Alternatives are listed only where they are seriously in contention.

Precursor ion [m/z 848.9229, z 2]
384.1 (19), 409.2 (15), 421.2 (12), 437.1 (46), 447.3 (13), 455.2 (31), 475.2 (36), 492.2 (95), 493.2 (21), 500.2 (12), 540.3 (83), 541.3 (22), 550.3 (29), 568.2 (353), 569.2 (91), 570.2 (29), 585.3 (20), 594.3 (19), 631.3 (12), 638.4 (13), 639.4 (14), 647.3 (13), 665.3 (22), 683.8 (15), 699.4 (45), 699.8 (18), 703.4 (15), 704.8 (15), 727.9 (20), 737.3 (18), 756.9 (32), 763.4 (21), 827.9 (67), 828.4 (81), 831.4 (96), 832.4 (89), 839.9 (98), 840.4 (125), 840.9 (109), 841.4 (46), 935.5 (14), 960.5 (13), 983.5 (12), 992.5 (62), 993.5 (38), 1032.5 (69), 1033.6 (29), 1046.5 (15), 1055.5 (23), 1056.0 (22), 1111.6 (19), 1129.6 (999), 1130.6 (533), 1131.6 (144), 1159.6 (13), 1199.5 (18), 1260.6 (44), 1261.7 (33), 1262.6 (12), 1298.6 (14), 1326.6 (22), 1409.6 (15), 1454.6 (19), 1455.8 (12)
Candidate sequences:
1. ALDHMPPPTFSVDAAK: 0.99
Modifications: none | Theoretical neutral mass: 1695.8290 Da | Explained intensity: 66% | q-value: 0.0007 | Observed mass: 1695.831 Da | Order not shown by the fragments: A1-L2, P7-T9, F10-K16
Assignments:
437.1,b4
540.3,a5
550.3,b5-H2O
568.2,b5
569.2,b5 isotope
665.3,b6
699.4,y13++
756.9,y14++
831.4,a8
839.9,prec-H2O++
840.9,prec-NH3++
960.5,b9
1032.5,y10
1033.6,y10 isotope
1129.6,y11
1130.6,y11 isotope
1260.6,y12
1261.7,y12 isotope

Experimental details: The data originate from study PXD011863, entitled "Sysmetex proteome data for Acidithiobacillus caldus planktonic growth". Material from Acidithiobacillus caldus was analysed. Conditions of this sample: material: planktonic cells. Proteins were proteolysed with trypsin. Spectrometer: LTQ Orbitrap Elite. Expect fragment mass errors of up to 0.5 m/z.